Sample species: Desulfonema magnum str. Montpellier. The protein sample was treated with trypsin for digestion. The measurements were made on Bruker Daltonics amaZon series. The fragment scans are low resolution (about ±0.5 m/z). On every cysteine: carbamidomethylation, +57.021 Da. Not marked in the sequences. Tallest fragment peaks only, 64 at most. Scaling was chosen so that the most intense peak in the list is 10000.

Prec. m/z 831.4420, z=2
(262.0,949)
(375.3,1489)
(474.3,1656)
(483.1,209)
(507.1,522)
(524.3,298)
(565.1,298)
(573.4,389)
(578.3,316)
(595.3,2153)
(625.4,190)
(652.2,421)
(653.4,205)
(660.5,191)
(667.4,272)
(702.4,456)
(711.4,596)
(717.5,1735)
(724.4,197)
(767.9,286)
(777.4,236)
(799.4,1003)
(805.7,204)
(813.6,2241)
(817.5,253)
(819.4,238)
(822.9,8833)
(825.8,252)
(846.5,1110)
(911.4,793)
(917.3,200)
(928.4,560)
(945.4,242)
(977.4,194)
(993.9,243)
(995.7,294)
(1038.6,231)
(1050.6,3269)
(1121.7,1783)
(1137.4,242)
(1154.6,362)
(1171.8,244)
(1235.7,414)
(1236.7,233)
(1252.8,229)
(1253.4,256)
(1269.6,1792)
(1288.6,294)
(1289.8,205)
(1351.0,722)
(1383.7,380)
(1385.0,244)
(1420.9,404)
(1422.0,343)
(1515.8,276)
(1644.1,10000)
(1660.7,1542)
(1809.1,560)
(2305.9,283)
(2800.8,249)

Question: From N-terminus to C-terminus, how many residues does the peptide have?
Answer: A total of 16 residues.

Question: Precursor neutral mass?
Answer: 1660.869 Da, obtained as 2 × (m/z − 1.00728).

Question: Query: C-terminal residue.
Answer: Lysine, symbol K.

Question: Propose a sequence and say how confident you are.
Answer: QIANNAGFEGSVVIDK
Conf.: near certain, 99%
Next best: -

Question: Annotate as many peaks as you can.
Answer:
- 262.0: y(2)
- 375.3: y(3)
- 474.3: y(4)
- 524.3: b(5)-NH3
- 573.4: y(5)
- 595.3: b(6)-NH3
- 660.5: y(6)
- 717.5: y(7)
- 799.4: b(8)-NH3
- 822.9: parent-H2O(2+)
- 846.5: y(8)
- 928.4: b(9)-NH3
- 945.4: b(9)
- 1050.6: y(10)
- 1121.7: y(11)
- 1235.7: y(12)
- 1236.7: y(12) M+1
- 1269.6: b(13)-H2O
- 1383.7: b(14)-NH3
- 1420.9: y(14)
- 1422.0: y(14) M+1
- 1515.8: b(15)

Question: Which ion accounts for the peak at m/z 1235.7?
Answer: The peak at m/z 1235.7 is y(12): the last 12 residues (NAGFEGSVVIDK), charge 1+.